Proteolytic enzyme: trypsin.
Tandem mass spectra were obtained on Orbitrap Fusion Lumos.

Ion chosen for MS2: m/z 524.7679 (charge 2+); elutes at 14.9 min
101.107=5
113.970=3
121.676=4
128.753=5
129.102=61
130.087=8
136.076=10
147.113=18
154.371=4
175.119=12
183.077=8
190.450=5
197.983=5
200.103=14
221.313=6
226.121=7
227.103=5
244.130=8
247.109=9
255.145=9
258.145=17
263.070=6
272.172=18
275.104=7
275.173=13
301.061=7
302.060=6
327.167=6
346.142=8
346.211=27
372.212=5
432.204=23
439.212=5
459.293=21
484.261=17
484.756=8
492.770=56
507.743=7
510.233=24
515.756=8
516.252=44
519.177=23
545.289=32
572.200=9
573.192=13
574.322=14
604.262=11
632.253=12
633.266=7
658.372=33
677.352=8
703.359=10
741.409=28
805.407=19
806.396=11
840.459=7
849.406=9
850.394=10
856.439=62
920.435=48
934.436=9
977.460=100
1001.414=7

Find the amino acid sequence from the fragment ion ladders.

The precursor has m/z 524.7679 and charge 2+, which gives a neutral mass of 1047.521 Da.

y series, read from the C-terminus, beginning at water plus a proton (19.018):
y1 175.119: +156.101 = R
y2 272.172: +97.053 = P
y3 432.204: +160.032 = C(+57.02)
y4 545.289: +113.085 = L/I
y5 658.372: +113.083 = L/I
y6 805.407: +147.035 = M(+15.99)
y7 920.435: +115.028 = D
Final y -> MH+: 128.09 = K

Match: KDM(ox)LLC(cam)PR, calculated mass 1047.521 Da. Note that the steps do not separate L from I.

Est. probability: 99%
Matched peaks: 101.107 [a1], 175.119 [y1], 226.121 [b2-H2O], 227.103 [b2-NH3], 244.130 [b2], 255.145 [y2-NH3], 272.172 [y2], 327.167 [b3-CH4SO], 432.204 [y3], 484.261 [int. LLC(cam)P], 492.770 [p-CH4SO 2+], 516.252 [p-NH3 2+], 545.289 [y4], 658.372 [y5], 741.409 [y6-CH4SO], 805.407 [y6], 856.439 [y7-CH4SO], 920.435 [y7]